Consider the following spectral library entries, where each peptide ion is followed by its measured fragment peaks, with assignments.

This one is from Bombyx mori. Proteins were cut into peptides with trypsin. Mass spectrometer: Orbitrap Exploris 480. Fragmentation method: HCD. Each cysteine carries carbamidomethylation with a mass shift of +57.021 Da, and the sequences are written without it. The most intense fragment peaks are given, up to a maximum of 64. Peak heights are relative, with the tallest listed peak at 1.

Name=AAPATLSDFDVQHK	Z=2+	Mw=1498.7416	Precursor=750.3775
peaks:
(159.0919,1.000)
(169.0974,0.528)
(170.0610,0.098)
(175.1196,0.105)
(183.1135,0.170)
(201.1237,0.508)
(204.1350,0.166)
(209.1286,0.199)
(211.1083,0.161)
(226.1205,0.094)
(227.1394,0.116)
(229.1178,0.109)
(240.1350,0.173) b3
(252.1356,0.235) int. PAT-H2O
(266.1612,0.107) y2-H2O
(270.1448,0.491) int. PAT
(284.1720,0.329) y2
(288.1729,0.160)
(311.1750,0.096) b4
(316.1644,0.175)
(326.1350,0.271)
(333.1928,0.817)
(344.1447,0.260)
(394.2181,0.118) y3-H2O
(412.2300,0.155) y3
(416.2518,0.162)
(432.2610,0.116)
(511.3069,0.108) y4
(521.7623,0.095)
(523.2578,0.195)
(524.2604,0.380)
(595.2877,0.186) y10++
(635.8162,0.099)
(670.3365,0.180) y12-H2O++
(679.3458,0.227) y12++
(709.3301,0.158)
(732.3765,0.930)
(733.3685,0.128)
(740.8705,0.153)
(773.3934,0.167) y6
(790.4124,0.163)
(791.4179,0.225)
(847.3733,0.094)
(888.4229,0.185) y7
(927.4588,0.094)
(928.4721,0.216)
(950.3967,0.130)
(968.4165,0.112)
(975.4550,0.681) y8
(1031.4503,0.109)
(1041.5129,0.096)
(1042.5170,0.204)
(1048.4780,0.136)
(1049.4735,0.310)
(1066.4913,0.113)
(1067.4882,0.225)
(1088.5380,0.312) b11
(1148.5483,0.182)
(1165.5486,0.186)
(1166.5525,0.456)
(1189.5941,0.346) y10
(1260.6288,0.190) y11
(1261.6166,0.112)
(1270.6265,0.109)
Posterior probability: 99%

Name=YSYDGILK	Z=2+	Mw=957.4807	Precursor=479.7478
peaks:
(101.0712,0.013)
(110.0714,0.033)
(119.0493,0.051)
(120.0810,0.021)
(127.0505,0.022)
(129.1025,0.137) y1-H2O
(130.0865,0.067) y1-NH3
(136.0759,1.000) Y immonium
(141.1024,0.012)
(147.0443,0.020)
(147.1131,0.135) y1
(159.0919,0.030)
(169.0970,0.011)
(173.0559,0.046) int. DG
(175.0886,0.017)
(175.1191,0.029)
(178.0866,0.068)
(183.1498,0.011)
(199.1808,0.067)
(223.1081,0.168) a2
(228.1711,0.015)
(229.0931,0.013)
(232.1406,0.020)
(242.1868,0.018) y2-H2O
(247.1052,0.011)
(251.1030,0.060) b2
(258.1450,0.013)
(260.1972,0.111) y2
(275.2083,0.044)
(279.0981,0.014) int. YD
(286.1402,0.037) int. DGI
(288.2034,0.034)
(301.1153,0.012)
(336.1191,0.054) int. YDG
(357.2213,0.011)
(366.1303,0.011) int. SYD
(374.2780,0.024)
(394.2383,0.026)
(403.1909,0.011)
(405.1383,0.014)
(421.2077,0.034)
(423.1520,0.052) int. SYDG
(430.3034,0.071) y4
(443.2427,0.013)
(449.2040,0.025) int. YDGI
(451.7516,0.029)
(487.3594,0.017)
(490.2296,0.013)
(508.2412,0.040)
(518.2249,0.020)
(536.2344,0.020)
(545.3307,0.060) y5
(567.2573,0.011)
(568.2545,0.012)
(602.3897,0.042)
(678.3618,0.018)
(708.3939,0.100) y6
(716.3738,0.029)
(730.4485,0.013)
(731.3688,0.037)
(777.4172,0.011) y7-H2O
(787.4693,0.044)
(791.4407,0.015)
(795.4263,0.177) y7
Posterior probability: 99%

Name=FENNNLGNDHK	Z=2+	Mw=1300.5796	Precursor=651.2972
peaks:
(147.1127,0.175) y1
(156.0770,0.078)
(175.1187,0.067)
(184.0718,0.086)
(186.0918,0.120)
(212.0673,0.099)
(228.2867,0.050)
(229.0931,0.192) int. NN
(244.0929,0.052) int. EN
(249.1233,1.000) a2
(253.0935,0.053) int. DH
(266.1616,0.192) y2-H2O
(277.1183,0.477) b2
(284.1719,0.498) y2
(302.1180,0.049)
(308.0911,0.050)
(326.1096,0.074)
(329.1136,0.052)
(343.1353,0.097) int. NNN
(359.0291,0.123)
(391.1616,0.109) b3
(396.1653,0.047)
(399.1981,0.131) y3
(424.1577,0.071) int. GNDH
(442.1693,0.060)
(456.2202,0.069) y8++
(496.2185,0.080) y4-NH3
(505.2117,0.084)
(513.2415,0.157) y4
(552.2493,0.161) y5-H2O
(553.2433,0.096)
(560.7423,0.069)
(569.2501,0.058)
(570.2639,0.677) y5
(574.2307,0.053)
(577.7613,0.053) y10++
(580.2507,0.047)
(602.2233,0.050) b5-NH3
(633.7851,0.050)
(634.2791,0.096)
(665.3433,0.082) y6-H2O
(666.3301,0.048)
(683.3500,0.374) y6
(693.3291,0.051)
(720.3193,0.047)
(779.3700,0.050)
(780.3723,0.137)
(794.3027,0.046)
(797.3896,0.292) y7
(894.4070,0.098) y8-NH3
(895.3824,0.083)
(896.3469,0.060)
(911.4351,0.203) y8
(982.3853,0.066)
(991.4221,0.122)
(1007.4745,0.054) y9-H2O
(1008.4516,0.276) y9-NH3
(1025.4786,0.444) y9
(1119.4830,0.049)
(1137.5000,0.064) y10-NH3
(1138.4888,0.050)
(1154.5253,0.063) y10
(1165.4945,0.117)
(1170.4724,0.056)
Posterior probability: 99%

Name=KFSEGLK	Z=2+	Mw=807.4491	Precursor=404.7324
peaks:
(85.0843,0.042)
(86.0966,0.279) L/I immonium
(100.0507,0.029)
(101.0709,0.034)
(101.1073,0.026) a1
(102.0549,0.047) E immonium
(110.0715,0.060)
(112.0870,0.042)
(116.0710,0.041)
(120.0808,1.000) F immonium
(129.1023,0.436) y1-H2O
(130.0863,0.188) y1-NH3
(136.0755,0.119)
(141.1026,0.035)
(143.1180,0.085)
(145.0610,0.030)
(147.1130,0.246) y1
(152.0818,0.065)
(158.0924,0.054)
(159.0769,0.036)
(159.1130,0.213)
(162.0915,0.051)
(175.1191,0.282)
(183.1490,0.073)
(187.1078,0.102)
(192.9998,0.063)
(201.1231,0.032)
(207.1129,0.187)
(210.0253,0.184)
(212.0213,0.077)
(215.1145,0.153)
(217.0973,0.049)
(229.1334,0.027)
(231.1135,0.054)
(231.1492,0.032)
(235.1066,0.071)
(246.1566,0.115)
(274.1039,0.042) int. SEG
(276.1606,0.033)
(288.2031,0.052)
(289.2057,0.158)
(317.2225,0.062) y3
(330.1405,0.155)
(363.2000,0.026) b3
(373.1765,0.028)
(375.1986,0.081)
(387.1895,0.130) int. SEGL
(396.2186,0.055) precursor-NH3++
(421.1721,0.031) int. FSEG
(446.2622,0.027) y4
(477.2072,0.084)
(478.2213,0.045)
(504.2434,0.098)
(533.2961,0.113) y5
(564.2431,0.058)
(575.2792,0.279)
(598.3232,0.081)
(603.2504,0.026)
(621.2627,0.260)
(644.3085,0.042)
(662.3111,0.426)
(680.3644,0.207) y6
(690.2830,0.064)
(708.2954,0.503)
Posterior probability: 99%

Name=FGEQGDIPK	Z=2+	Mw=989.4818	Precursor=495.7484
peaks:
(110.0714,0.125)
(120.0809,1.000) F immonium
(128.1072,0.143)
(129.0658,0.072)
(129.1023,0.263) y1-H2O
(130.0866,0.147) y1-NH3
(136.0425,0.052)
(136.0758,0.154)
(146.0629,0.141)
(147.1129,0.238) y1
(158.0926,0.045)
(159.0768,0.063)
(173.1288,0.111)
(174.0560,0.053)
(175.1198,0.176)
(177.1030,0.089) a2
(185.0711,0.045)
(187.0713,0.041)
(187.1441,0.049)
(189.0873,0.042)
(191.0833,0.050)
(196.1445,0.058)
(197.1290,0.095)
(201.0660,0.046)
(201.1232,0.048)
(205.0977,0.121) b2
(207.0799,0.364)
(213.0666,0.060)
(214.1552,0.064)
(215.1390,0.050)
(226.1552,0.056) y2-H2O
(232.1407,0.290)
(234.0912,0.052)
(234.1455,0.046)
(235.0753,0.090)
(240.0987,0.045)
(244.1660,0.392) y2
(259.1476,0.062)
(291.1668,0.061)
(301.1142,0.048) int. QGD
(347.1685,0.129)
(357.2517,0.049) y3
(402.1996,0.043)
(419.2289,0.042)
(431.2454,0.060)
(487.2538,0.042)
(510.2292,0.086)
(529.2968,0.088) y5
(530.2861,0.041)
(532.3105,0.100)
(567.2534,0.177)
(640.3322,0.058) y6-NH3
(657.3592,0.066) y6
(662.3395,0.097)
(676.3630,0.048)
(688.4021,0.053)
(703.3469,0.134)
(730.3973,0.047)
(739.3192,0.045)
(748.3956,0.066)
(757.3264,0.076)
(786.4027,0.045) y7
(835.4259,0.062)
(843.4256,0.164) y8
Posterior probability: 99%